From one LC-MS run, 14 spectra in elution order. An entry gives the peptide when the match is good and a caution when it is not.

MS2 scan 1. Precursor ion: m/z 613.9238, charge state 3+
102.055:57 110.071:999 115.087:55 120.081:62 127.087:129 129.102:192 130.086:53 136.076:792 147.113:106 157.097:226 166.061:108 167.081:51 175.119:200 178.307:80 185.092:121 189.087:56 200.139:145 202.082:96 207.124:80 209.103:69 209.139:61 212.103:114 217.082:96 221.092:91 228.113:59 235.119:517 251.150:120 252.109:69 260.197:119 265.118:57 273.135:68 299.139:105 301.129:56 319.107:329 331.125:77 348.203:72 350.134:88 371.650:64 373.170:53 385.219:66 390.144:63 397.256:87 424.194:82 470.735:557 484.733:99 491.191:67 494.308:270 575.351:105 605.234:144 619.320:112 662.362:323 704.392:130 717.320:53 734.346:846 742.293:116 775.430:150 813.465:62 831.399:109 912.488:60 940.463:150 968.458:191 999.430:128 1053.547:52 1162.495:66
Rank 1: none found

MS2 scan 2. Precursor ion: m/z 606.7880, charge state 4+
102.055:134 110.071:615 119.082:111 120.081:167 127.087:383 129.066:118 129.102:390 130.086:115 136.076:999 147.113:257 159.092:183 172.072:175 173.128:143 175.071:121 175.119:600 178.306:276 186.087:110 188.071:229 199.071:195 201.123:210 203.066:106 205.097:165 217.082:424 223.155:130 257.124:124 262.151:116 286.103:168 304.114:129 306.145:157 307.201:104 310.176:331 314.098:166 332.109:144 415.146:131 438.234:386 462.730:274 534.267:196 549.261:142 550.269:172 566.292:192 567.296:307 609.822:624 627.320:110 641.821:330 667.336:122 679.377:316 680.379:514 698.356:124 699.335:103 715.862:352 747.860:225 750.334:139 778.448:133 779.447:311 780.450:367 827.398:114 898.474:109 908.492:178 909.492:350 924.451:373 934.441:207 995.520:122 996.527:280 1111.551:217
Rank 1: no peptide assigned

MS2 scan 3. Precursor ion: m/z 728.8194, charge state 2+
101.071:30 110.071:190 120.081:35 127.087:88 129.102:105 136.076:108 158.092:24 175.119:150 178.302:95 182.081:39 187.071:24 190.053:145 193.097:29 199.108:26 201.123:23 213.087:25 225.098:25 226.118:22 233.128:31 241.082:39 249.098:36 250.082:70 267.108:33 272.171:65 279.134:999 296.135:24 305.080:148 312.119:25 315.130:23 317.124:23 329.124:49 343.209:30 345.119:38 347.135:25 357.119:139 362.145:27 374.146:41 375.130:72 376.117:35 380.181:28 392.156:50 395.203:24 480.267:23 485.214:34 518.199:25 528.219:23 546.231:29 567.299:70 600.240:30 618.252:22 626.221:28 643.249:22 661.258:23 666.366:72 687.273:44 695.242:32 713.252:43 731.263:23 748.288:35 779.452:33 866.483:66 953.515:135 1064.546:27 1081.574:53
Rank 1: unassigned

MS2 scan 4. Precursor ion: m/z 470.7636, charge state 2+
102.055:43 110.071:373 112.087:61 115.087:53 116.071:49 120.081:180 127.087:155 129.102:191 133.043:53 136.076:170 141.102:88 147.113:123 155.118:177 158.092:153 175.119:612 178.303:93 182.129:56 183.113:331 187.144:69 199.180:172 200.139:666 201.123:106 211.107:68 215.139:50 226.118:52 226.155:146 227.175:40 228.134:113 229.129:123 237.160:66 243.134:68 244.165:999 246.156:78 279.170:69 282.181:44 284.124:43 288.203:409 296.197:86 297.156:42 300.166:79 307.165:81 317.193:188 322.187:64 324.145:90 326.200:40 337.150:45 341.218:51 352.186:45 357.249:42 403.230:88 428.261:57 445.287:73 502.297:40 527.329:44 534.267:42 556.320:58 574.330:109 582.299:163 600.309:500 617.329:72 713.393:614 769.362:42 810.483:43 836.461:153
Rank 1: NLIPQEAR
Match probability: 45%
Fragment ions: 200.139 [a2], 713.393 [y6], 175.119 [y1], 600.309 [y5], 582.299 [y5-H2O], 158.092 [y1-NH3], 229.129 [y2-NH3], 228.134 [b2], 246.156 [y2], 211.107 [b2-NH3], 112.087 [immonium R-NH3], 341.218 [b3], 102.055 [immonium E]

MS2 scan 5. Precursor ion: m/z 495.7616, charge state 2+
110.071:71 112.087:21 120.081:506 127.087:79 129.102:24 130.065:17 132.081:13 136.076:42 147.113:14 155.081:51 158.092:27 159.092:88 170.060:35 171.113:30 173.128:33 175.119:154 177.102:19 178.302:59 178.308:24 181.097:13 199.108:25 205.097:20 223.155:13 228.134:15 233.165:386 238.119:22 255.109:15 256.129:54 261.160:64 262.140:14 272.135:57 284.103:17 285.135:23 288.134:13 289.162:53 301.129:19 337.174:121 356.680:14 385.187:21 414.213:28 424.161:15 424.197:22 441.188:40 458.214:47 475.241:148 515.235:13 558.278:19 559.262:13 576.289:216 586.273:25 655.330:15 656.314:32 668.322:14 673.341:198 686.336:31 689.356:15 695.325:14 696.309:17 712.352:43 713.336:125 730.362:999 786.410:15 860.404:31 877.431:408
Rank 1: IFGPTWNR
Match probability: 99%
Modifications: none | Mass error: +0.4 ppm | Explained intensity: 86%
Fragment ions: 730.362 [y6], 120.081 [immonium F], 877.431 [y7], 233.165 [a2], 576.289 [y4], 673.341 [y5], 175.119 [y1], 475.241 [y3], 713.336 [y6-NH3], 337.174 [y5++], 159.092 [immonium W], 127.087 [internal GP-CO], 261.160 [b2], 272.135 [y2-NH3], 256.129 [internal GPT], 289.162 [y2], 155.081 [internal GP], 458.214 [y3-NH3], 712.352 [y6-H2O], 656.314 [y5-NH3], 860.404 [y7-NH3], 171.113 [internal PT-CO], 158.092 [y1-NH3], 199.108 [internal PT], 238.119 [internal GPT-H2O], 385.187 [internal PTW], 112.087 [immonium R-NH3], 205.097 [internal FG], 177.102 [internal FG-CO], 301.129 [internal WN], 558.278 [y4-H2O], 655.330 [y5-H2O], 356.680 [y6-H2O++], 559.262 [y4-NH3], 181.097 [internal PT-H2O], 288.134 [internal TW]

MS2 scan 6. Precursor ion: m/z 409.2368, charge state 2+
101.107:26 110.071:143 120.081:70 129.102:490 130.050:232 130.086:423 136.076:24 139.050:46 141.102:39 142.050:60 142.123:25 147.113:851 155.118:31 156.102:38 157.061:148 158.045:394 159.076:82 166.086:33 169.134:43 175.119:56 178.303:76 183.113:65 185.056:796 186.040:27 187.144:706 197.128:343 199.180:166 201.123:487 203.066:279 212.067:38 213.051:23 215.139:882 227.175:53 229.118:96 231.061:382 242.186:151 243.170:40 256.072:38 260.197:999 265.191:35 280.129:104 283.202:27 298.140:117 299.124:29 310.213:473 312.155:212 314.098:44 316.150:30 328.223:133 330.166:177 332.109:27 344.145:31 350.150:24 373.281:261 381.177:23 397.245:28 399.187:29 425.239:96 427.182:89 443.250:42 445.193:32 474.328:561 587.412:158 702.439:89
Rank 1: DDTLLLK
Match probability: 90%
Modifications: none | Mass error: -0.3 ppm | Explained intensity: 46%
Fragment ions: 260.197 [y2], 147.113 [y1], 129.102 [y1-H2O], 310.213 [internal TLL-H2O], 130.086 [y1-NH3], 231.061 [b2], 203.066 [a2], 373.281 [y3], 312.155 [internal DTL-H2O], 330.166 [internal DTL], 587.412 [y5], 242.186 [y2-H2O], 328.223 [internal TLL], 427.182 [b4-H2O], 702.439 [y6], 314.098 [b3-H2O], 443.250 [internal DTLL], 243.170 [y2-NH3], 445.193 [b4], 332.109 [b3], 101.107 [immonium K], 213.051 [b2-H2O]

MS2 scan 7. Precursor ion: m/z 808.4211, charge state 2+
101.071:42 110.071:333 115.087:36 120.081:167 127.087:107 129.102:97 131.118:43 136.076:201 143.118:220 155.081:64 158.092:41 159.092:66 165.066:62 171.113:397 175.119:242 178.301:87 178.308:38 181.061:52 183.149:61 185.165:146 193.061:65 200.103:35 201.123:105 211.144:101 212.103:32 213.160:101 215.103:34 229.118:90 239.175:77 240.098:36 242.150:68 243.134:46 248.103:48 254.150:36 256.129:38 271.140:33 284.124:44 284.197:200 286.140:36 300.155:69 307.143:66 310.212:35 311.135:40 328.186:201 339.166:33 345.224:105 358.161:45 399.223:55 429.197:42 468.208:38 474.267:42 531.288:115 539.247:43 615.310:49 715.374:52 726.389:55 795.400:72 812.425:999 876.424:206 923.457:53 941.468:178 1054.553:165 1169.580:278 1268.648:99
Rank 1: AVLVDLEPGTM[Oxidation]EAVR
Match probability: 70%
Fragment ions: 812.425 [y8-CH4SO], 171.113 [b2], 1169.580 [y11-CH4SO], 175.119 [y1], 143.118 [a2], 876.424 [y8], 328.186 [internal LVD], 284.197 [b3], 941.468 [y9-CH4SO], 1054.553 [y10-CH4SO], 345.224 [y3], 1268.648 [y12-CH4SO], 300.155 [internal EAV], 715.374 [y7-CH4SO], 358.161 [internal DLE], 284.124 [internal EPG], 474.267 [y4], 158.092 [y1-NH3], 256.129 [internal PGT]

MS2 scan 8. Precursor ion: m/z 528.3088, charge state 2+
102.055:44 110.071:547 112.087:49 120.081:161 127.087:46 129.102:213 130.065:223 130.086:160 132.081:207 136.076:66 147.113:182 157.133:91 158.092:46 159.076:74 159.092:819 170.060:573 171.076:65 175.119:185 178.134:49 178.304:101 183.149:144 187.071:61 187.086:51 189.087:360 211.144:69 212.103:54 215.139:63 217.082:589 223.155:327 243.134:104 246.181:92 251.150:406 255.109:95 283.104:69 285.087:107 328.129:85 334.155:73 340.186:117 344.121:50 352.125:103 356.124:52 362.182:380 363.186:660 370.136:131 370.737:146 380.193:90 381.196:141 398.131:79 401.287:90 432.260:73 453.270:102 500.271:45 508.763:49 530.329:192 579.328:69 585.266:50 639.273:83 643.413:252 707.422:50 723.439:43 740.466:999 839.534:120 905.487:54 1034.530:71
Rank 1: SEVPLELIR
Match probability: 98%
Modifications: none | Mass error: +0.7 ppm | Explained intensity: 30%
Fragment ions: 740.466 [y6], 217.082 [b2], 189.087 [a2], 643.413 [y5], 530.329 [y4], 175.119 [y1], 370.737 [y6++], 839.534 [y7], 340.186 [internal PLE], 453.270 [internal PLEL], 401.287 [y3], 112.087 [immonium R-NH3], 158.092 [y1-NH3], 102.055 [immonium E], 723.439 [y6-NH3]

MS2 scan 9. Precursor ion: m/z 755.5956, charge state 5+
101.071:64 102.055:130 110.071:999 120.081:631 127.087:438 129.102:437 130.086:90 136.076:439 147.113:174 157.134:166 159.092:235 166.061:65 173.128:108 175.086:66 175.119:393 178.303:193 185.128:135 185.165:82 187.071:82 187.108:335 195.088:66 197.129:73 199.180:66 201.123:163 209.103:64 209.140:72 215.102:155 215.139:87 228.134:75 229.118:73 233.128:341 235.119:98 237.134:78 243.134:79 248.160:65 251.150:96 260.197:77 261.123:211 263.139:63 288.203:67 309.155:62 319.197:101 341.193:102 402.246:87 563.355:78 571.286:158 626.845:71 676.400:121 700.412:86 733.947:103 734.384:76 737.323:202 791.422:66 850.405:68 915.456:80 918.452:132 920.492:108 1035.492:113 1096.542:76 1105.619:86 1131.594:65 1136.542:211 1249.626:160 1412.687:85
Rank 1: unidentified

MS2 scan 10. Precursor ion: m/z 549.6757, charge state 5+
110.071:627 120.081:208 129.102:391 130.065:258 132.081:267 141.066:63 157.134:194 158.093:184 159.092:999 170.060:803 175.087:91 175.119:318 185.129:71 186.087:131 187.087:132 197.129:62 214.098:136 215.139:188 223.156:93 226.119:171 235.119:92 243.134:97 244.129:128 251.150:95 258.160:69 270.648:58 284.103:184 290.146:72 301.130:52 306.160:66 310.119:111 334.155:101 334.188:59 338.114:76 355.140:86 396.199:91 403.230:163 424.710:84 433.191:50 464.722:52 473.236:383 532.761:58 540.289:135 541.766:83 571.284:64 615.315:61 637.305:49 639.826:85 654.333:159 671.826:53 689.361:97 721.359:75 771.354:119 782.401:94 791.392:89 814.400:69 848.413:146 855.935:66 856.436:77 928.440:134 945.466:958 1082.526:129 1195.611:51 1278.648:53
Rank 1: WNAIELDKFWVM[Oxidation]LHPGHNHLDR
Match probability: 99%
Modifications: oxidation on M12 | Mass error: -0.7 ppm | Explained intensity: 71%
Fragment ions: 159.092 [immonium W], 945.466 [y8], 110.071 [immonium H], 473.236 [y8++], 175.119 [y1], 120.081 [immonium F], 157.134 [internal AI-CO], 215.139 [internal IE-CO], 284.103 [b2-NH3], 158.093 [y1-NH3], 403.230 [y3], 654.333 [y5], 848.413 [y7], 540.289 [y4], 928.440 [y8-NH3], 186.087 [internal NA], 1082.526 [y9], 244.129 [internal DK], 334.155 [internal FW], 243.134 [internal IE], 689.361 [y12-CH4SO++], 251.150 [internal LH], 782.401 [y13-CH4SO++], 223.156 [internal LH-CO], 235.119 [internal HP], 396.199 [y6++], 791.392 [y6], 355.140 [b3-NH3], 639.826 [y11-CH4SO++], 424.710 [y7++], 541.766 [y9++], 721.359 [y12++], 290.146 [y2], 185.129 [internal AI], 814.400 [y13++], 306.160 [internal FW-CO], 270.648 [y4++], 532.761 [y9-H2O++], 671.826 [y11++], 1278.648 [y11-CH4SO], 301.130 [b2], 464.722 [y8-NH3++], 1195.611 [y10], 433.191 [internal WVM[Oxidation]], 637.305 [y5-NH3]

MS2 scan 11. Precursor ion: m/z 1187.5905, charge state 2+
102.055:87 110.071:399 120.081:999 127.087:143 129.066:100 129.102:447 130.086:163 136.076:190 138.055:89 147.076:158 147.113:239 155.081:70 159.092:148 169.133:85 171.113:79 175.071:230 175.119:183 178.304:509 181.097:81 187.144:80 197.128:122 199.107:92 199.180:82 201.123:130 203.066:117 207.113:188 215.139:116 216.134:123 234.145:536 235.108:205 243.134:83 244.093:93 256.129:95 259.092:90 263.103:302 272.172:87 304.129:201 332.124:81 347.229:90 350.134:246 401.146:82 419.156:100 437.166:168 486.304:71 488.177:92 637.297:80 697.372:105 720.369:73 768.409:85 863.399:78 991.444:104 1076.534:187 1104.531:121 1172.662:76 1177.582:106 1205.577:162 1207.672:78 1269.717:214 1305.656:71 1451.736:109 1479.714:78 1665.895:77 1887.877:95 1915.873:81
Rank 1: SSFDSSVTIQDRVSFEELISK
Match probability: 90%
Modifications: none | Mass error: -1.5 ppm | Explained intensity: 40%
Fragment ions: 120.081 [immonium F], 234.145 [y2], 129.102 [y1-H2O], 350.134 [internal SFD], 147.113 [y1], 175.071 [b2], 304.129 [b3-H2O], 437.166 [b4], 130.086 [y1-NH3], 147.076 [a2], 216.134 [y2-H2O], 419.156 [b4-H2O], 347.229 [y3], 102.055 [immonium E], 332.124 [internal SFD-H2O], 1207.672 [y10], 1305.656 [y11-NH3]

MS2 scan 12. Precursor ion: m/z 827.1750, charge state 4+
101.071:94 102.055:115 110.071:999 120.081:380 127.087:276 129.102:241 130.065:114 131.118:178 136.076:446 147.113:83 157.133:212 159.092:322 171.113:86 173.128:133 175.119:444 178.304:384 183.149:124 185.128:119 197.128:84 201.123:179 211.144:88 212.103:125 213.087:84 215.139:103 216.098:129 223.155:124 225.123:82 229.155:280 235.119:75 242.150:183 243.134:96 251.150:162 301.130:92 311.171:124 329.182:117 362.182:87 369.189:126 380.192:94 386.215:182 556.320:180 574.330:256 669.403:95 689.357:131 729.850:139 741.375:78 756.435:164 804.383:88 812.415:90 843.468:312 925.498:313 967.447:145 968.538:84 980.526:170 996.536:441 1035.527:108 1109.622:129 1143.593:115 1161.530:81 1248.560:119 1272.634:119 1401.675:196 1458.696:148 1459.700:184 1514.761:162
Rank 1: unidentified

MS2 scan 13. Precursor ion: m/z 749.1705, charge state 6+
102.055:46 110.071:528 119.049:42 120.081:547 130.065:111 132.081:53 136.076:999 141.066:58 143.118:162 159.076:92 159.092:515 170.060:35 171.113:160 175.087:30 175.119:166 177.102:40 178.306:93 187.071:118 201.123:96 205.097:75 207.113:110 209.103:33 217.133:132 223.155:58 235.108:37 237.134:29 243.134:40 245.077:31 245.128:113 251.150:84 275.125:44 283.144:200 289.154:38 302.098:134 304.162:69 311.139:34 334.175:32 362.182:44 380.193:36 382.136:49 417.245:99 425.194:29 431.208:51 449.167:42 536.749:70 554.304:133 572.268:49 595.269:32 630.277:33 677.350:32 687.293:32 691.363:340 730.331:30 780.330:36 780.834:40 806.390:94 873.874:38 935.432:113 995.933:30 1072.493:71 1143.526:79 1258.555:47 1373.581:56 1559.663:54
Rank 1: VAYFGEDIGM[Oxidation]NTHHVTWHLEFPFWWDDAHEDHHIER
Match probability: 90%
Modifications: oxidation on M10 | Mass error: -0.7 ppm | Explained intensity: 91%
Fragment ions: 136.076 [immonium Y], 120.081 [immonium F], 110.071 [immonium H], 159.092 [immonium W], 691.363 [y5], 283.144 [internal YF-CO], 175.119 [y1], 143.118 [a2], 171.113 [b2], 302.098 [internal GED], 554.304 [y4], 217.133 [internal FP-CO], 187.071 [internal GE], 245.128 [internal FP], 935.432 [y7], 207.113 [internal AY-CO], 417.245 [y3], 201.123 [internal VT], 806.390 [y6], 159.076 [internal GE-CO], 251.150 [internal HL], 1143.526 [y9], 205.097 [internal FG], 1072.493 [y8], 536.749 [y8++], 304.162 [y2], 223.155 [internal HL-CO], 1373.581 [y11], 1559.663 [y12], 431.208 [internal PFW], 572.268 [y9++], 382.136 [internal HED], 1258.555 [y10], 102.055 [immonium E], 362.182 [internal HLE-H2O], 275.125 [internal HH], 449.167 [internal FGED], 177.102 [internal FG-CO], 780.834 [y12++ M+1], 243.134 [internal LE], 235.108 [internal AY], 380.193 [internal HLE], 780.330 [y12++], 311.139 [internal YF], 209.103 [internal AH], 687.293 [y11++], 334.175 [b3], 245.077 [internal ED], 237.134 [internal HV], 425.194 [internal TWH]

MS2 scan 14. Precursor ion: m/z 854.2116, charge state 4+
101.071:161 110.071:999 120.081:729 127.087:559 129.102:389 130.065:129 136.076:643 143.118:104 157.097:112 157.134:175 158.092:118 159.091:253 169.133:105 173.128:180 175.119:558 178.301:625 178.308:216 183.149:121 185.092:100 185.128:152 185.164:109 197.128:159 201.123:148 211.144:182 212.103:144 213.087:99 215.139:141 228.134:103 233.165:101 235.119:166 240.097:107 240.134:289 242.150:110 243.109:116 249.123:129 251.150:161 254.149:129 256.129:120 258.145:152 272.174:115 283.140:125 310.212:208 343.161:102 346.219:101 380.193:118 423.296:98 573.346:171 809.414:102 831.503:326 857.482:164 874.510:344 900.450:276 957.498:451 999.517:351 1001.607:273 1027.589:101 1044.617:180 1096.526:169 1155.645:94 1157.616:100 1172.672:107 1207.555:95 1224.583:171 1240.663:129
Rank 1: unidentified

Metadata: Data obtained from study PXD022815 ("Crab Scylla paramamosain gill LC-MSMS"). Taxon: Scylla paramamosain. Gill proteins extracted with 8 M urea and sonication, cleaned up, separated by SDS-PAGE in five fractions, in-gel trypsin digestion, fractions pooled; C18 nanoLC with 194 min gradient on Orbitrap Fusion Lumos, DDA HCD; MaxQuant LFQ. The proteins were cleaved with trypsin. Note that the data were acquired on Orbitrap Fusion Lumos with HCD fragmentation.